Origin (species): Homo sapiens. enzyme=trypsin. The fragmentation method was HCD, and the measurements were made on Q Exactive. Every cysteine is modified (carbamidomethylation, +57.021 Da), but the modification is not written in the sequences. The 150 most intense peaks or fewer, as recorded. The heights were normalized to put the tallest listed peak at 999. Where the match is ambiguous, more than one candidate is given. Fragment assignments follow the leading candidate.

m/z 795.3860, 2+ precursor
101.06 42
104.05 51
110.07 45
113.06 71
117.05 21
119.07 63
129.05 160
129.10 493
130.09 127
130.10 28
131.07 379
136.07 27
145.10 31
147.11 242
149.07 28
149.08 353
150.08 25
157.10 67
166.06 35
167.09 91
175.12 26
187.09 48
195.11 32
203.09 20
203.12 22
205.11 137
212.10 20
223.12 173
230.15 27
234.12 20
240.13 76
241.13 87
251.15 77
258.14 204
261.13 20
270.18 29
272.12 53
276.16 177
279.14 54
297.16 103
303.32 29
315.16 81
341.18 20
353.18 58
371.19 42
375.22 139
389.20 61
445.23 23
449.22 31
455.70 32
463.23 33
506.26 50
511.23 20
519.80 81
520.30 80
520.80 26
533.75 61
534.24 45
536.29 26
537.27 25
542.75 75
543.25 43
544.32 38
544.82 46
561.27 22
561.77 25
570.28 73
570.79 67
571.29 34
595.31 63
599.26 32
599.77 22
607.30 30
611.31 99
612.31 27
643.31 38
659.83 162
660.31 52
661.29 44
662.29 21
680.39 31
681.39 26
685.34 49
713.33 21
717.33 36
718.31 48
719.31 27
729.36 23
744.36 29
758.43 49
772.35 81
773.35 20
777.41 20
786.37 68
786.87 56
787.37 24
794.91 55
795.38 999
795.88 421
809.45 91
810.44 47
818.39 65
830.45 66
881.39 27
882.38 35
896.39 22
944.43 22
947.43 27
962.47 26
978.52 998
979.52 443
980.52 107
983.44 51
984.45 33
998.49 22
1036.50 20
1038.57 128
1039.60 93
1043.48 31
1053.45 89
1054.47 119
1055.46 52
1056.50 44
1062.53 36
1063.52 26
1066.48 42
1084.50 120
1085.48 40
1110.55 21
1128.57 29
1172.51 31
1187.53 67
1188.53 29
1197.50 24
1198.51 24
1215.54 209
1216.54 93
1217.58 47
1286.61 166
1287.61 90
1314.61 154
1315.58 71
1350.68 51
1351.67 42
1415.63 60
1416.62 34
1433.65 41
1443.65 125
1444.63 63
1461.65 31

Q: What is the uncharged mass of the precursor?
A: Mass (neutral) 1588.757 Da, computed as (m/z − 1.00728) × 2.

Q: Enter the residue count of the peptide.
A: 15 amino acid residues.

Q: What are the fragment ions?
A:
y1 +K	147.11
y2 +E	276.16
y3 +V	375.22
y4 +M	506.26
y5 +T	607.30
y7 +PN	818.39
y8 +E	947.43
y11 +GGR	1217.58
y12(2+) +T	659.83
y13 +N(deam)	1433.65
y13(2+)	717.33
b2 +GV	157.10
b3 +N(deam)	272.12
b7	643.31
b8 +E	772.35
b10 +PN	983.44
b11 +T	1084.50
b11(2+)	542.75
b12 +M	1215.54
b13 +V	1314.61
b14 +E	1443.65
y1-NH3	130.09
y2-H2O	258.14
y13-H2O	1415.63
b11-H2O	1066.48
b11-H2O(2+)	533.75
b12-H2O	1197.50
b12-H2O(2+)	599.26
b12-NH3(2+)	599.77
b14-H2O(2+)	713.33
a2	129.10
a8	744.36
a11	1056.50
a13	1286.61
precursor-H2O(2+)	786.37
precursor(2+)	795.38
imm M	104.05
a2 M+1	130.10
b11-H2O(2+) M+1	534.24
b11(2+) M+1	543.25
precursor-H2O(2+) M+1	786.87
precursor-H2O(2+) M+2	787.37
precursor(2+) M+1	795.88
b10 M+1	984.45
b12-H2O M+1	1198.51
b12 M+1	1216.54
a13 M+1	1287.61
y13-H2O M+1	1416.62

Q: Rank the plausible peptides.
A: GVN(deam)TGGREPNTMVEK
How sure: 99%

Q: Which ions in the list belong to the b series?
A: b2, b3, b7, b8, b10, b11, b12, b13 and b14.